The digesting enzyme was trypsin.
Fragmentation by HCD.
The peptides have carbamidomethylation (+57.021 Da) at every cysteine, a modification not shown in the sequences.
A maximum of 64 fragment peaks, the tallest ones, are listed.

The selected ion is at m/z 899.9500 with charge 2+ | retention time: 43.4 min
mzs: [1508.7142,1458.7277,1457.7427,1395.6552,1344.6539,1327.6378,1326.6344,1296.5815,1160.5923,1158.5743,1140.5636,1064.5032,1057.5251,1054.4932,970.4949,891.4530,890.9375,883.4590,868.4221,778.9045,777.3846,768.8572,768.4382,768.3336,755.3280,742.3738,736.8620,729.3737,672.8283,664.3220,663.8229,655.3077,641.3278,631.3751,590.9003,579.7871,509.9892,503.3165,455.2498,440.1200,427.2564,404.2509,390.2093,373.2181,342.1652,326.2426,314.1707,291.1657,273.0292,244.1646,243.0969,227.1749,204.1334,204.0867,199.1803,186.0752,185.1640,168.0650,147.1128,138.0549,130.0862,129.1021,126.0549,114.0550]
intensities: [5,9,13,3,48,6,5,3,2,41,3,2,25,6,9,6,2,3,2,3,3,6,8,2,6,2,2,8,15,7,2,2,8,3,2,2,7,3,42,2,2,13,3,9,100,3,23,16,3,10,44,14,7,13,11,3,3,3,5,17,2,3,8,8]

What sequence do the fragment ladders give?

Precursor at m/z 899.9500 and 2+, hence neutral mass 1797.885 Da.

From the C-terminus, the y series, with water plus one proton (19.018) as its origin:
y1 147.1128: +128.0950 = K
y2 204.1334: +57.0206 = G
y3 291.1657: +87.0323 = S
y4 404.2509: +113.0852 = L/I
y5 503.3165: +99.0656 = V
y6 631.3751: +128.0586 = Q
y7 768.4382: +137.0631 = H
y8 883.4590: +115.0208 = D
y9 970.4949: +87.0359 = S
y10 1057.5251: +87.0302 = S
y11 1158.5743: +101.0492 = T
y12 1344.6539: +186.0796 = W
y13 1457.7427: +113.0888 = L/I
Whole peptide (MH+) minus the last y ion: 341.15 = residues not identified by this step

b ladder as read from the N-terminus, with a proton (1.007) as the base:
b1 114.0550: +113.0477 = A with the terminal +42.01
b2 243.0969: +129.0419 = E
b3 342.1652: +99.0683 = V
b4 455.2498: +113.0846 = L/I
b5 641.3278: +186.0780 = W
b6 742.3738: +101.0460 = T
b(n) 1296.5815: +554.2077 = residues not identified by this step
b(n) 1395.6552: +99.0737 = V

Match = [Acetyl]-AEVIWTSSDHQVLSGK, mass (calc.) = 1797.890 Da. The ladders do not distinguish L from I.

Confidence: 99%
Peak annotations:
ion	m/z
b1	114.0550
y1-H2O	129.1021
y1-NH3	130.0862
y1	147.1128
y2	204.1334
b2	243.0969
y3	291.1657
a3	314.1707
b3	342.1652
y4	404.2509
a4	427.2564
b4	455.2498
y5	503.3165
y11^2	579.7871
y6	631.3751
b5	641.3278
y12-H2O^2	663.8229
y12-NH3^2	664.3220
y12^2	672.8283
y13^2	729.3737
b6	742.3738
y7	768.4382
y14^2	778.9045
y8	883.4590
p-H2O^2	890.9375
y9	970.4949
y10	1057.5251
y11-H2O	1140.5636
y11	1158.5743
b11	1296.5815
y12-H2O	1326.6344
y12-NH3	1327.6378
y12	1344.6539
b12	1395.6552
y13	1457.7427